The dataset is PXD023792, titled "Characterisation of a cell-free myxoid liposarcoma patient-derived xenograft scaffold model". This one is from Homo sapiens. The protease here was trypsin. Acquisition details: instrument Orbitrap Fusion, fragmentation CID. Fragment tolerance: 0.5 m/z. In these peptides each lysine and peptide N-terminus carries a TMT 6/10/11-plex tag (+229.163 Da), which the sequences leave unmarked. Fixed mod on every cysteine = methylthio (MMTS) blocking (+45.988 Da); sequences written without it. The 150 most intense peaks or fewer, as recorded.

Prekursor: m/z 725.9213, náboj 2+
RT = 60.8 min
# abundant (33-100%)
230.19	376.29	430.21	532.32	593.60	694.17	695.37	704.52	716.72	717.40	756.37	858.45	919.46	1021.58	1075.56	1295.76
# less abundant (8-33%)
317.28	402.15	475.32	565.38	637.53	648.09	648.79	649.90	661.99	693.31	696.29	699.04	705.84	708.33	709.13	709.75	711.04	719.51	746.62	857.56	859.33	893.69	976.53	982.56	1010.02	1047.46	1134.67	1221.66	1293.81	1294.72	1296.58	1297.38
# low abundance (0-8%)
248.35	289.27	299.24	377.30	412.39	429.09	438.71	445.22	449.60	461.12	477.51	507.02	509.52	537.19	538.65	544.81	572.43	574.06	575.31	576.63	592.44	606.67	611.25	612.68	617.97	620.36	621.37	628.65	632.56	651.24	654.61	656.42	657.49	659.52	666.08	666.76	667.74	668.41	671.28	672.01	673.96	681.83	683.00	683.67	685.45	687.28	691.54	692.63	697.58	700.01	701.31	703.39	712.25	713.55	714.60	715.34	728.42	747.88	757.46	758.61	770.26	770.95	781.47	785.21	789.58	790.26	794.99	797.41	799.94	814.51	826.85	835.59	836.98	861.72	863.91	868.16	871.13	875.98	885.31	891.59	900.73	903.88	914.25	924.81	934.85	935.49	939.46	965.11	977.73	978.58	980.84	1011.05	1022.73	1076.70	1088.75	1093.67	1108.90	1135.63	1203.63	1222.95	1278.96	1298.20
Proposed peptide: SLYYYGVK [very strong, 99%]
Error: +0.5 ppm; Share of listed intensity explained: 32%; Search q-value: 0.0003; Protein: Translocating chain-associated membrane protein 1-like 1 (TRAM1L1, Q8N609); Order taken from the database: none
Matched peaks:
716.72 → prec-H2O++
532.32 → y3
376.29 → y1
858.45 → y5
756.37 → b4
1021.58 → y6
430.21 → b2
1075.56 → b7
919.46 → b5
1134.67 → y7
317.28 → b1
976.53 → b6
565.38 → a3
475.32 → y2
402.15 → a2
859.33 → y5 iso1
757.46 → b4 iso1
377.30 → y1 iso1
1076.70 → b7 iso1
289.27 → a1
1022.73 → y6 iso1
1135.63 → y7 iso1